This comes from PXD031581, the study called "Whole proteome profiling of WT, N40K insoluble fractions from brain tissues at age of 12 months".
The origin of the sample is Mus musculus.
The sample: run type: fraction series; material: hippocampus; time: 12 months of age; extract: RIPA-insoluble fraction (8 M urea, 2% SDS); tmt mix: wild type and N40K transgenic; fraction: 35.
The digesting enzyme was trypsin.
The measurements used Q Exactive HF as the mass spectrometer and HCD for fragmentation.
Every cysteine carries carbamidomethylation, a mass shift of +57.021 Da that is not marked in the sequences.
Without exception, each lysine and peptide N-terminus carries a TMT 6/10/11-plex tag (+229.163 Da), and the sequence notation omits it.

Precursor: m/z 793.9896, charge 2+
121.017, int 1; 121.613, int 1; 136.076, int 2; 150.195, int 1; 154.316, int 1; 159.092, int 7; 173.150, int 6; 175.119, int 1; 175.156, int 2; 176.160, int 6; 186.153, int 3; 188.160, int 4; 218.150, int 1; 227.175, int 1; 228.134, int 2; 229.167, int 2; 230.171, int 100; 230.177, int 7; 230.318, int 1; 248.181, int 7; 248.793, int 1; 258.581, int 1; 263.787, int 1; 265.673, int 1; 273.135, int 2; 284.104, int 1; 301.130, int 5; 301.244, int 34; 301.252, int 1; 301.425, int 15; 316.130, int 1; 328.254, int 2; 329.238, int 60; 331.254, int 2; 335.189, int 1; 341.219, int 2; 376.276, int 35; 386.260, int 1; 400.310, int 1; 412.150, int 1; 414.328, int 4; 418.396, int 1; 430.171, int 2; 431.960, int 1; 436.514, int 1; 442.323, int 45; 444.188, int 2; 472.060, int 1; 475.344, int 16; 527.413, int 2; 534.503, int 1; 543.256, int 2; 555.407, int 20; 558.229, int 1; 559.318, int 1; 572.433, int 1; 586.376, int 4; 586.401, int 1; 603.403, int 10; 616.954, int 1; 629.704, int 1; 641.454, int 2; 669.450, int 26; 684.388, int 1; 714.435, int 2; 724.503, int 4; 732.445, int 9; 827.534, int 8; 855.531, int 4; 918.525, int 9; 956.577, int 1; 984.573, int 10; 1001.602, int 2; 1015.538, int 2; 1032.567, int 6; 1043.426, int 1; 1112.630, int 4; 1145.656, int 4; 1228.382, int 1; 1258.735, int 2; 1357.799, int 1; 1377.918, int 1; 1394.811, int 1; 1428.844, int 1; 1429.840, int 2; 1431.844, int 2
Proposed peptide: VLLNWEQVK, very high, 99%
Elemental formula: C69[13C]8H125N15[15N]2O18
Mass error: +3.1 ppm
Matched intensity: 81%
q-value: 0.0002
Observed mass: 1585.965 Da
Matched peaks: imm. W at 159.092, internal LL at 227.175, internal LN at 228.134, intact tag at 230.171, internal NW-CO at 273.135, internal NW at 301.130, a1 at 301.244, internal WE at 316.130, b1 at 329.238, internal LLN at 341.219, y1 at 376.276, a2 at 414.328, internal NWE at 430.171, b2 at 442.323, internal WEQ at 444.188, y2 at 475.344, a3 at 527.413, internal LNWE at 543.256, b3 at 555.407, internal NWEQ at 558.229, y3-NH3 at 586.376, y3 at 603.403, a4 at 641.454, b4 at 669.450, y4-H2O at 714.435, y4 at 732.445, a5 at 827.534, b5 at 855.531, y5 at 918.525, a6 at 956.577, b6 at 984.573, y6-NH3 at 1015.538, y6 at 1032.567, b7 at 1112.630, y7 at 1145.656, y8 at 1258.735